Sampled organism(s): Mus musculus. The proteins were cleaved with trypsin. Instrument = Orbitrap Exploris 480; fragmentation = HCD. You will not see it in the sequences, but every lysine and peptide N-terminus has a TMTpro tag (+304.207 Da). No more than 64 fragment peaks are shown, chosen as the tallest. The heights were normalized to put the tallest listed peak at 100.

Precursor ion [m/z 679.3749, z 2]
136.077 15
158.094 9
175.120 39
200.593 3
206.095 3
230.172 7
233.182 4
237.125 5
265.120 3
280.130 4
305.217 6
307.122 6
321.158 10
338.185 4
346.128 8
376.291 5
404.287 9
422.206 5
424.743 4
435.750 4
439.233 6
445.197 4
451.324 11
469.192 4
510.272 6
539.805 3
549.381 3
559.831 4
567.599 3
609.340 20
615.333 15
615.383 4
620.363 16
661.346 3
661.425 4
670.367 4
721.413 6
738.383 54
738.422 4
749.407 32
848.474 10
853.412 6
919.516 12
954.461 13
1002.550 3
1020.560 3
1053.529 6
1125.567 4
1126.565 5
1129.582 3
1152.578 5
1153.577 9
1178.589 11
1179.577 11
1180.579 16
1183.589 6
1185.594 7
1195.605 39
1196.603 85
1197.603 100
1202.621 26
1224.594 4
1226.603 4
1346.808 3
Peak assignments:
175.120	y1
338.185	y2
439.233	y3
510.272	y4
609.340	y5
738.383	y6
853.412	y7
954.461	y8
404.287	b1
620.363	b3
749.407	b4
848.474	b5
919.516	b6
1020.560	b7
158.094	y1-NH3
321.158	y2-NH3
422.206	y3-NH3
1002.550	b7-H2O
376.291	a1
721.413	a4
670.367	p-H2O 2+
346.128	int TDE
445.197	int TDEV
136.077	immonium Y
305.217	whole tag
Possible identities:
1. VTDEVATYR - 99%
Modified residues: only the fixed ones | Elemental formula: C53[13C]7H97N13[15N]2O20 | Theoretical neutral mass: 1356.7210 Da | Matched intensity: 41% | Bond coverage: 8 of 8 | Protein: Terminal nucleotidyltransferase 4B (Tent4b, Q68ED3) | Protein positions: 431-439